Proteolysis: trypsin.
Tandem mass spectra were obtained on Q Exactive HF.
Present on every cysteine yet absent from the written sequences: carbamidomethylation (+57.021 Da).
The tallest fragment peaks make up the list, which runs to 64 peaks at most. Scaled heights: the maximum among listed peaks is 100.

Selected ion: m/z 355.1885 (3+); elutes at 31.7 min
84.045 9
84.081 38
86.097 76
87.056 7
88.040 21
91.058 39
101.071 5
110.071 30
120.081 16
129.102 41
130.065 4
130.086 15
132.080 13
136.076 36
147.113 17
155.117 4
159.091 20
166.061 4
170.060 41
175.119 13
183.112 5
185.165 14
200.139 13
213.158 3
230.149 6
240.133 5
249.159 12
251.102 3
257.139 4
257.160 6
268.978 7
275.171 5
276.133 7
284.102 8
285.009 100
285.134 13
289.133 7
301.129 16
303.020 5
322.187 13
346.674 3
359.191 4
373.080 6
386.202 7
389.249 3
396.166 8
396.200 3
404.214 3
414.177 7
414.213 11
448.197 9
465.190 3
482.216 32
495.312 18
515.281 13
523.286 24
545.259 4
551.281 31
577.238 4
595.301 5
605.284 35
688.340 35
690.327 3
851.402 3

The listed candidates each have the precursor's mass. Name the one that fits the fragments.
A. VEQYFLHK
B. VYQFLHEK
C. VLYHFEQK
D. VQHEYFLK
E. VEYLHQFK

C. Matched b and y ion counts: 1 for A, 1 for B, 7 for C, 1 for D and 1 for E.

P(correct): 99%
Explained peaks: 86.097 immonium L/I | 129.102 y1-H2O | 84.081 immonium K-NH3 | 136.076 immonium Y | 688.340 y5 | 551.281 y4 | 110.071 immonium H | 147.113 y1 | 120.081 immonium F | 130.086 y1-NH3 | 185.165 a2 | 414.213 int(LYH) | 84.045 immonium E-H2O | 448.197 int(YHF) | 396.166 int(HFE-H2O) | 386.202 y3-H2O | 414.177 int(HFE) | 257.160 y2-H2O | 275.171 y2 | 101.071 immonium Q | 577.238 int(YHFE) | 851.402 y6 | 404.214 y3 | 213.158 b2